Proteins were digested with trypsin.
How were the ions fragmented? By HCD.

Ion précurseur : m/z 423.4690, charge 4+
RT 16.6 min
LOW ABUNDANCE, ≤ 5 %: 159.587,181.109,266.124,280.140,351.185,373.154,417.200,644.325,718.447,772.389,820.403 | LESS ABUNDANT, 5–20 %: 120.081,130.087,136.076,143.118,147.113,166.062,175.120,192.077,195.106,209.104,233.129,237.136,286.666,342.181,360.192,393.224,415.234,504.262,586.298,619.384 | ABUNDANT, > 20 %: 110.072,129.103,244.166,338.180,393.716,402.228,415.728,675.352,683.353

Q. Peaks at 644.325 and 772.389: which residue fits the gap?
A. The separation is 128.064, consistent with glutamine (Q) at residue mass 128.059.

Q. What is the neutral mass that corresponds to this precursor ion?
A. Mass (neutral) 1689.847 Da, computed as (m/z − 1.00728) × 4.

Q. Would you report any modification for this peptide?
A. No, none.

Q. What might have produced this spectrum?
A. AHAHNLQVHPYTFR
Conf.: very strong, 99%
Could also be: n/a

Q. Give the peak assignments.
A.
175.120,y1+
586.298,y4+
683.353,y5+
342.181,y5++
820.403,y6+
209.104,b2+
280.140,b3+
417.200,b4+
266.124,b5++
644.325,b6+
772.389,b7+
181.109,a2+
110.072,imm. H
120.081,imm. F
136.076,imm. Y

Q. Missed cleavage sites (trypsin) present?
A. Missed cleavages: none.

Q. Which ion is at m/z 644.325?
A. m/z 644.325 is labelled b6+, which refers to the first 6 residues (AHAHNL), charge 1+.

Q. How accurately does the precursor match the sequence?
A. Theoretical m/z 423.4695; mass error -1.1 ppm.

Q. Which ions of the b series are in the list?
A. b2, b3, b4, b5, b6 and b7.